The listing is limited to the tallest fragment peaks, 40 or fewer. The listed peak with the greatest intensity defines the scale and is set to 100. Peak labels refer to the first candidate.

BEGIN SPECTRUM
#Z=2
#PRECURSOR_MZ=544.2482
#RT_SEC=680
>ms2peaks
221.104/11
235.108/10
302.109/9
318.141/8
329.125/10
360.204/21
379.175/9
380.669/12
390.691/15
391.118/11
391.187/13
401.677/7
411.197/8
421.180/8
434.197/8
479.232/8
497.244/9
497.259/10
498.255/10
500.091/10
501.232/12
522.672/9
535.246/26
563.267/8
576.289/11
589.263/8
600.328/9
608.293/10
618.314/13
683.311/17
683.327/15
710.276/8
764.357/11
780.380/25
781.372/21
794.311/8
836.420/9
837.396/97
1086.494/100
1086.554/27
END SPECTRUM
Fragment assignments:
360.204 y3
497.259 y4
683.327 y6
780.380 y7
390.691 y7 2+
837.396 y8
710.276 b7-H2O
535.246 parent-H2O 2+
ID: SYGPGQ(deam)HGQR
ID confidence: highly likely, 95%
From protein: Small ribosomal subunit protein uS4 (rpsD, B8H053); Order not shown by the fragments: S1-Y2, G5-Q6, G8-R10

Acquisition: The biological material was derived from Caulobacter vibrioides NA1000. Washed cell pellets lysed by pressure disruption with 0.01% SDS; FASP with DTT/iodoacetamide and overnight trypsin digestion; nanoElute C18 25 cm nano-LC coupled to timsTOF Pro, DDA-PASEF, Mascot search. The sample: strain: NA1000; material: whole cells. Digestion of the proteins employed trypsin. MS instrument: timsTOF Pro.